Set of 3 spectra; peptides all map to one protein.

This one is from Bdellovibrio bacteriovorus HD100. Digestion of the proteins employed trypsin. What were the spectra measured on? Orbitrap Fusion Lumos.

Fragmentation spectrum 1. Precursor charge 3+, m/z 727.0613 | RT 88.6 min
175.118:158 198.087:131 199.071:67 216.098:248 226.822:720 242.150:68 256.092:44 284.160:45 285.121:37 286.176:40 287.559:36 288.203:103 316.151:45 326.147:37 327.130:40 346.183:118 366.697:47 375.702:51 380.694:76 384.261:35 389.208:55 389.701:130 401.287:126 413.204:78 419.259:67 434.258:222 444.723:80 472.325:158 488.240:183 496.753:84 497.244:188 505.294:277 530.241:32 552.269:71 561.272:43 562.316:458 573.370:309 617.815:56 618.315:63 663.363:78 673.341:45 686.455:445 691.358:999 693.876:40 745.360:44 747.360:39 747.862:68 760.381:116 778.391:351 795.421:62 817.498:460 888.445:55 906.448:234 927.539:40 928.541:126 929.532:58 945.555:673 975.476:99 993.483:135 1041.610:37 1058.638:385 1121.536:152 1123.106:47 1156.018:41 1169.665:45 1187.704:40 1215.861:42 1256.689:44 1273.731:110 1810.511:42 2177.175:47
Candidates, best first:
- [TMTpro]-EAGESQSQLQMLTALLR, probability 99%
Assigned peaks:
- y1+, 175.118
- int(SQ-H2O), 198.087
- int(SQ), 216.098
- int(QL), 242.150
- int(LTA), 286.176
- y2+, 288.203
- int(MLT), 346.183
- y3-NH3+, 384.261
- y3+, 401.287
- b1+, 434.258
- y4+, 472.325
- b2+, 505.294
- b3+, 562.316
- y5+, 573.370
- a4+, 663.363
- b4-H2O+, 673.341
- y6+, 686.455
- b4+, 691.358
- b5-H2O+, 760.381
- b5+, 778.391
- y7+, 817.498
- b6-H2O+, 888.445
- b6+, 906.448
- y8-H2O+, 927.539
- y8+, 945.555
- b7-H2O+, 975.476
- b7+, 993.483
- y9-NH3+, 1041.610
- y9+, 1058.638
- b8+, 1121.536
- y10-NH3+, 1169.665
- y11+, 1273.731

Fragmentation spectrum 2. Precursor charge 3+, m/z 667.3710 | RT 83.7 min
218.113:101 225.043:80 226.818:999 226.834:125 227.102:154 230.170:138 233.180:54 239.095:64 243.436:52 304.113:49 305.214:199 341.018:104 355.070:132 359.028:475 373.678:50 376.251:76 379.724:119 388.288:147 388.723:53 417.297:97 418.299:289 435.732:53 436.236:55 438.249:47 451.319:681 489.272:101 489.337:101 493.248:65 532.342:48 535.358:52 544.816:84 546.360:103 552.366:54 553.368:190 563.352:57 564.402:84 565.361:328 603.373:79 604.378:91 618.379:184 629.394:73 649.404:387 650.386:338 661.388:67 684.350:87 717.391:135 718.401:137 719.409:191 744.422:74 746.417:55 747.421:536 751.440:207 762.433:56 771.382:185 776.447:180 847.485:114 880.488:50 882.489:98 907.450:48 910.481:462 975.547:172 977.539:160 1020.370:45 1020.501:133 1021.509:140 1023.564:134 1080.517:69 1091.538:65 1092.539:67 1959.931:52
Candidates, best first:
- [TMTpro]-ALEEYLPEWNK[TMTpro], probability 99%
Assigned peaks:
- tag ion, 305.214
- b1+, 376.251
- y1+, 451.319
- y5++, 489.272
- b2+, 489.337
- y2+, 565.361
- b3+, 618.379
- b4+, 747.421
- y3+, 751.440
- y4+, 880.488
- a5+, 882.489
- b5+, 910.481
- y5+, 977.539
- b6+, 1023.564

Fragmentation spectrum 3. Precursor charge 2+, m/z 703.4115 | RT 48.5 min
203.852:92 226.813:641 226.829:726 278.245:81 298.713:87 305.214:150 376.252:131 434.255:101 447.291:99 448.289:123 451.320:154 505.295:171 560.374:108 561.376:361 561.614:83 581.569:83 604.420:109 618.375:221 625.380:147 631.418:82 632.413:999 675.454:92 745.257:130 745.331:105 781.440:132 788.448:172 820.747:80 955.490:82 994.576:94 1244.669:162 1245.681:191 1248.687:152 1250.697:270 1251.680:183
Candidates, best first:
- [TMTpro]-EAIYSSK[TMTpro], probability 98%
Assigned peaks:
- tag ion, 305.214
- b1+, 434.255
- y1+, 451.320
- b2+, 505.295
- b3+, 618.375
- y3+, 625.380
- b4+, 781.440
- y4+, 788.448
- b6+, 955.490

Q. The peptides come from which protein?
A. Putative helicase/SNF2 family domain protein (Bd1666, Q6MMG5).

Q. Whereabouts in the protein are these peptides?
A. ALEEYLPEWNK (177-187), EAIYSSK (610-616), EAGESQSQLQMLTALLR (1117-1133).

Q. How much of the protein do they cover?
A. 35 of 1330 residues; coverage 3%.